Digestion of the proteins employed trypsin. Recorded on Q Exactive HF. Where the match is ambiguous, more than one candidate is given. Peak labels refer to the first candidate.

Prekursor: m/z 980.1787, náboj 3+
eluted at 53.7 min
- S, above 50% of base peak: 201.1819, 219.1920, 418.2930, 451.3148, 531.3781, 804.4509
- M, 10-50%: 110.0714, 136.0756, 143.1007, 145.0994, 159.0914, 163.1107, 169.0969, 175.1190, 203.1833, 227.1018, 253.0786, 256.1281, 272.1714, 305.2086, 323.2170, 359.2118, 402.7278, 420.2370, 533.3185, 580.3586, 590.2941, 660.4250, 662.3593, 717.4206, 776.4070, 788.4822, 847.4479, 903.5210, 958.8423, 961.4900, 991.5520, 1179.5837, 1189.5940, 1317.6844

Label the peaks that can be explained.
451.3148: y1, 580.3586: y2, 717.4206: y3, 359.2118: y3++, 804.4509: y4, 402.7278: y4++, 903.5210: y5, 1317.6844: y9, 418.2930: b1, 531.3781: b2, 660.4250: b3, 788.4822: b4, 1179.5837: b7, 958.8423: parent-CH4SO+++, 110.0714: imm(H)

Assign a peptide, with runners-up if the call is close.
(+304.21)-LLEQM(+15.99)DELTDLGEEVVSHEK(+304.21)
Assignment confidence: 0.99
Also possible: none found
Probably mixed in: (+304.21)-DLENANIDPASPEATGFNFC(+57.02)GC(+57.02)GWPQHMLLPR (4+), giving 175.1190: y1, 272.1714: y2, 533.3185: b2, 662.3593: b3, 776.4070: b4, 847.4479: b5, 961.4900: b6, 991.5520: y8, 1189.5940: b8